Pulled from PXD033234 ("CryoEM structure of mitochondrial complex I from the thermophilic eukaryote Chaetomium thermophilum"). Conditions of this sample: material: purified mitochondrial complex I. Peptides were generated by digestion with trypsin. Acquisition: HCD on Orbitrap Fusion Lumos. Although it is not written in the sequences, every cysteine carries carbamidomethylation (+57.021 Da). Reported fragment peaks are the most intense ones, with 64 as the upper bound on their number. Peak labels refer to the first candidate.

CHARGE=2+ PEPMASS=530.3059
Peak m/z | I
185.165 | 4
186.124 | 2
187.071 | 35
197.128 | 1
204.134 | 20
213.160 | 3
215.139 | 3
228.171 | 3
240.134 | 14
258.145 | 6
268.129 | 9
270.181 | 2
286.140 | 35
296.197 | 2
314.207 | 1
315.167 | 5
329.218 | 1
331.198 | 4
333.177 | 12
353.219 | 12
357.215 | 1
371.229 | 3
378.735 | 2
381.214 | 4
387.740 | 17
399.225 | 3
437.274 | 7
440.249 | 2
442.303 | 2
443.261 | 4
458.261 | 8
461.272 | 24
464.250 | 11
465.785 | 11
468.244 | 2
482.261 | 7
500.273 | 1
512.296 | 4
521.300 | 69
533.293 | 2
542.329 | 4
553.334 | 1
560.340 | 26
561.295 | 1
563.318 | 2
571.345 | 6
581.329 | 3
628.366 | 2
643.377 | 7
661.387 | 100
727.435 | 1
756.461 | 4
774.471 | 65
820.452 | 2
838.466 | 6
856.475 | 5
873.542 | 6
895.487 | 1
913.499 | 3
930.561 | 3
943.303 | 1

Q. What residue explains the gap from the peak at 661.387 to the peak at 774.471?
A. Peak-to-peak difference 113.084; matches leucine or isoleucine (L/I), residue mass 113.084.

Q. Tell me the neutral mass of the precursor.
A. A neutral mass of 1058.597 Da follows from (m/z − 1.00728) × 2.

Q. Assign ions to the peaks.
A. 204.134 is y2; 333.177 is y3; 461.272 is y4; 560.340 is y5; 661.387 is y6; 331.198 is y6^2+; 774.471 is y7; 387.740 is y7^2+; 873.542 is y8; 437.274 is y8^2+; 930.561 is y9; 465.785 is y9^2+; 187.071 is b2; 286.140 is b3; 399.225 is b4; 500.273 is b5; 727.435 is b7; 856.475 is b8; 913.499 is b9; 186.124 is y2-H2O; 315.167 is y3-H2O; 443.261 is y4-H2O; 542.329 is y5-H2O; 643.377 is y6-H2O; 756.461 is y7-H2O; 378.735 is y7-H2O^2+; 268.129 is b3-H2O; 381.214 is b4-H2O; 482.261 is b5-H2O; 581.329 is b6-H2O; 838.466 is b8-H2O; 895.487 is b9-H2O; 258.145 is a3; 371.229 is a4; 521.300 is p-H2O^2+; 185.165 is internal VI-CO; 197.128 is internal IT-H2O; 213.160 is internal VI; 215.139 is internal IT; 228.171 is internal VK; 270.181 is internal GVI; 296.197 is internal VIT-H2O; 314.207 is internal VIT; 329.218 is internal TVK; 357.215 is internal VKE; 442.303 is internal ITVK; 458.261 is internal TVKE

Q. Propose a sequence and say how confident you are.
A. EGVITVKEGK
Assignment confidence: almost certain

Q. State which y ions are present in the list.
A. y2, y3, y4, y5, y6, y7, y8 and y9.